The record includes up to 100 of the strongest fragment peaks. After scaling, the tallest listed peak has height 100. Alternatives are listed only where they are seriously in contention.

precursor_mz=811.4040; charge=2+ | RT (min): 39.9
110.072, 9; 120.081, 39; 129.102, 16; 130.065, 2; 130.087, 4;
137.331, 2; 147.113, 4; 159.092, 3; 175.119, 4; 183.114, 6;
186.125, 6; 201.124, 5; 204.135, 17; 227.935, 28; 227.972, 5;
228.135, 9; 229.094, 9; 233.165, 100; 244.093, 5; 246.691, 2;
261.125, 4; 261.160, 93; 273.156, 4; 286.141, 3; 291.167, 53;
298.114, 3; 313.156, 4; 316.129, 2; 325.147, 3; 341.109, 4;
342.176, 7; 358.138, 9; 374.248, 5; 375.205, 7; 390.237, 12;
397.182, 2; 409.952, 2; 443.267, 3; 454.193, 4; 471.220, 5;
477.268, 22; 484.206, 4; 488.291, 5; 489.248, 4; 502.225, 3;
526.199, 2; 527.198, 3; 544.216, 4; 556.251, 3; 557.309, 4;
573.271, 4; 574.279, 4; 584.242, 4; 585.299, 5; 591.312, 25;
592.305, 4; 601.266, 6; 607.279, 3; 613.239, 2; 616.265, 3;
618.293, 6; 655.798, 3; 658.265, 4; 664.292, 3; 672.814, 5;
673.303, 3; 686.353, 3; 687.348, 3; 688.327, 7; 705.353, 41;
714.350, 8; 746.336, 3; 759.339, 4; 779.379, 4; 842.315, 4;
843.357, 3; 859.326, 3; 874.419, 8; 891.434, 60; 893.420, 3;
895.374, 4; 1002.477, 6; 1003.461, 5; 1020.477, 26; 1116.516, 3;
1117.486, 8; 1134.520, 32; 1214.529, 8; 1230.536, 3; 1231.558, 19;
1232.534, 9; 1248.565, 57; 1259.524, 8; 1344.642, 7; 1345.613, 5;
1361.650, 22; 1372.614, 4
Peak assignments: 120.081 imm(F) | 129.102 y1-H2O | 130.087 y1-NH3 | 147.113 y1 | 159.092 imm(W) | 186.125 y2-H2O | 204.135 y2 | 228.135 IN internal | 229.094 NN internal | 233.165 a2 | 244.093 NE internal | 261.160 b2 | 273.156 y3-H2O | 291.167 y3 | 316.129 EW internal | 342.176 INN internal | 358.138 NNE internal | 374.248 b3 | 375.205 FIN internal | 390.237 y4 | 471.220 INNE internal | 477.268 y5 | 488.291 b4 | 489.248 FINN internal | 502.225 y9-NH3(2+) | 544.216 NNEW internal | 574.279 y6-NH3 | 585.299 b5-NH3 | 591.312 y6 | 672.814 y12-NH3(2+) | 687.348 y7-H2O | 688.327 y7-NH3 | 705.353 y7 | 714.350 b6-NH3 | 891.434 y8 | 1020.477 y9 | 1116.516 y10-H2O | 1117.486 y10-NH3 | 1134.520 y10 | 1248.565 y11 | 1361.650 y12
ID: IFINNEWNNSVSGK
Assignment confidence: 99%
Modified residues: none
Elemental formula: C72H108N20O23
Error: +2.4 ppm
Matched intensity: 74%
Measured neutral mass: 1620.793 Da

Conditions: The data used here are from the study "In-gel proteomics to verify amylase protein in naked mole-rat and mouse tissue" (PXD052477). Species listed for the study: Mus musculus and Heterocephalus glaber. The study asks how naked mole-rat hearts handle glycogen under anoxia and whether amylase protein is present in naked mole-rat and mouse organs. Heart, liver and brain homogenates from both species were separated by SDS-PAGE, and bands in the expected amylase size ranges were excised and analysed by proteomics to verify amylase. Sample conditions: extract: in-gel tryptic digest. Digestion: trypsin. Spectra were acquired by HCD fragmentation; the instrument was Orbitrap Exploris 480.